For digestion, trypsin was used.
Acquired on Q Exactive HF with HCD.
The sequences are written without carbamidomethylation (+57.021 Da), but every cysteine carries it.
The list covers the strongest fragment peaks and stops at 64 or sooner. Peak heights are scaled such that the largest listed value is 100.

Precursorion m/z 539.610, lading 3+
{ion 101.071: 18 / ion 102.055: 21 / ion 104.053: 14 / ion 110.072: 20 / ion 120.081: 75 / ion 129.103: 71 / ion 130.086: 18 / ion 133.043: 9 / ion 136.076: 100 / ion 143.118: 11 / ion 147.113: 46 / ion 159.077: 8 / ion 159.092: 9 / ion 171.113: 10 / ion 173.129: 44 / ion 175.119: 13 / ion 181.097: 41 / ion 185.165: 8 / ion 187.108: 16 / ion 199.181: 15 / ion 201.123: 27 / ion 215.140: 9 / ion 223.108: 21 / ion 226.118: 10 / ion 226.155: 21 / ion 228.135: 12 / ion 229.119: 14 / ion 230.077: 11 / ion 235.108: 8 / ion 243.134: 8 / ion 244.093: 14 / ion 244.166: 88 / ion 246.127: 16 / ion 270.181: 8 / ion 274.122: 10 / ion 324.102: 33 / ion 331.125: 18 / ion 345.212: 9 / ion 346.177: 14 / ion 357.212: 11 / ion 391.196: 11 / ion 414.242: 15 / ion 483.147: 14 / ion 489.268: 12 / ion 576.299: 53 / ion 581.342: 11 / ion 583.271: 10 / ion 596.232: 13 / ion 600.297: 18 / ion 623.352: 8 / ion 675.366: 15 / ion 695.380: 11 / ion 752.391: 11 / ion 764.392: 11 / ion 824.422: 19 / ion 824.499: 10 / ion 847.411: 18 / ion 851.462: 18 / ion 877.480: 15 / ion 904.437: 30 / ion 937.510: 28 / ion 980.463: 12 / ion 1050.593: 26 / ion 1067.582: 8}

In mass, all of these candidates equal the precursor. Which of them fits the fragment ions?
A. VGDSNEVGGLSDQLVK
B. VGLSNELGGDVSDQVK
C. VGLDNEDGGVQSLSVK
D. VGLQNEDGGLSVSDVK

Candidate B, VGLSNELGGDVSDQVK.

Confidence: confident
Fragment ions: {"imm(Q)": 101.071, "imm(E)": 102.055, "a(2)": 129.103, "y(1)-NH3": 130.086, "y(1)": 147.113, "int LGG": 228.135, "int GGD": 230.077, "b(3)": 270.181, "int SNE": 331.125, "b(4)": 357.212, "y(4)": 489.268, "y(5)": 576.299, "b(6)-NH3": 583.271, "b(6)": 600.297, "y(6)": 675.366, "b(7)-H2O": 695.380, "b(8)-H2O": 752.391, "y(8)": 847.411, "y(9)": 904.437}